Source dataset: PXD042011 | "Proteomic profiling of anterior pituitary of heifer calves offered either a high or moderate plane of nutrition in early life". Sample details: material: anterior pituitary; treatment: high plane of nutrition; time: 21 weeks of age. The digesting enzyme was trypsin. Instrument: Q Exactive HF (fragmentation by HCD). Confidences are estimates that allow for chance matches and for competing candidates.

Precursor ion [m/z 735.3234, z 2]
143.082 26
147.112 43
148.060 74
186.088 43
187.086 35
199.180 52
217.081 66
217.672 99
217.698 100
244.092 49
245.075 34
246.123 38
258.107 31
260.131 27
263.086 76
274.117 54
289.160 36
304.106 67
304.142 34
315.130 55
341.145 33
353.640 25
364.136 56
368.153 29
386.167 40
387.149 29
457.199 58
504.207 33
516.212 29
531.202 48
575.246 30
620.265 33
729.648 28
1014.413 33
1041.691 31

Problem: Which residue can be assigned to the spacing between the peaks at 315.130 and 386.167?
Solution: Measured gap 71.037 versus residue mass 71.037: a match to alanine (A).

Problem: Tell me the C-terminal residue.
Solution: Glutamate [E].

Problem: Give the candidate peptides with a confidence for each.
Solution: GGEAAAYSTLGQTDE, probability 0.99

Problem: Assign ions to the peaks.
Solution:
148.06 → y1
263.09 → y2
364.14 → y3
244.09 → b3
315.13 → b4
386.17 → b5
457.20 → b6
620.27 → b7
245.08 → y2-H2O
531.20 → y5-H2O
368.15 → b5-H2O
258.11 → GEA internal

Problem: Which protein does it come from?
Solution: Secretogranin-1 (CHGB, P23389), residues 394 to 408.

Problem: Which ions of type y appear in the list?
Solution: y1, y2 and y3.